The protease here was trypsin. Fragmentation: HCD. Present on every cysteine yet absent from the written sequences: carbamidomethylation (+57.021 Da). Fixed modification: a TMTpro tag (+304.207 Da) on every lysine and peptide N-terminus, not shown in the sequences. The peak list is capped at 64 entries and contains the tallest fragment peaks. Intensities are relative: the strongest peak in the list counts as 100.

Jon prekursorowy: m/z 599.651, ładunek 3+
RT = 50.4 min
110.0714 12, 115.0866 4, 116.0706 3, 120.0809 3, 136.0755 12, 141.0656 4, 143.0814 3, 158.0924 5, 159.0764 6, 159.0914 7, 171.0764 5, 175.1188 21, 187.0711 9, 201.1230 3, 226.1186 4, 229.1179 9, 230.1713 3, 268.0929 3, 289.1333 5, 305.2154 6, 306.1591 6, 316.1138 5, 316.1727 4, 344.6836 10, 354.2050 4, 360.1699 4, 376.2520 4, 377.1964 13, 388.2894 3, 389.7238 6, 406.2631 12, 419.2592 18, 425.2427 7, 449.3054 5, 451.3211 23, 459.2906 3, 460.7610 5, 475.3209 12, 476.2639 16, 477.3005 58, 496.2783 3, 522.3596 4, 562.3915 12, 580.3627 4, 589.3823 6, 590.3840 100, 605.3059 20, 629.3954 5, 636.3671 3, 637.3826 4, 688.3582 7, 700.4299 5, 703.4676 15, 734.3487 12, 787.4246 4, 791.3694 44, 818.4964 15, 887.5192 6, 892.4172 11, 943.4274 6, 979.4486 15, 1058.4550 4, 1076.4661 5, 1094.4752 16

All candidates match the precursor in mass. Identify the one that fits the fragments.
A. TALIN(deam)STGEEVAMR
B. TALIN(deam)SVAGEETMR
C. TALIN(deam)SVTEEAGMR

A

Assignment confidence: confident, 99%
Peaks accounted for: int TG-H2O = 141.0656; y1-NH3+ = 158.0924; int TG = 159.0764; y1+ = 175.1188; int GE = 187.0711; int IN(deam)-CO = 201.1230; int IN(deam) = 229.1179; y2-NH3+ = 289.1333; cleaved tag = 305.2154; y2+ = 306.1591; int GEE = 316.1138; y3-NH3+ = 360.1699; y3+ = 377.1964; b1+ = 406.2631; a2+ = 449.3054; b2-H2O+ = 459.2906; y4+ = 476.2639; b2+ = 477.3005; a3+ = 562.3915; b3+ = 590.3840; y5+ = 605.3059; b4+ = 703.4676; y6+ = 734.3487; y7+ = 791.3694; b5+ = 818.4964; b6-H2O+ = 887.5192; y8+ = 892.4172; y9+ = 979.4486; y10-H2O+ = 1076.4661; y10+ = 1094.4752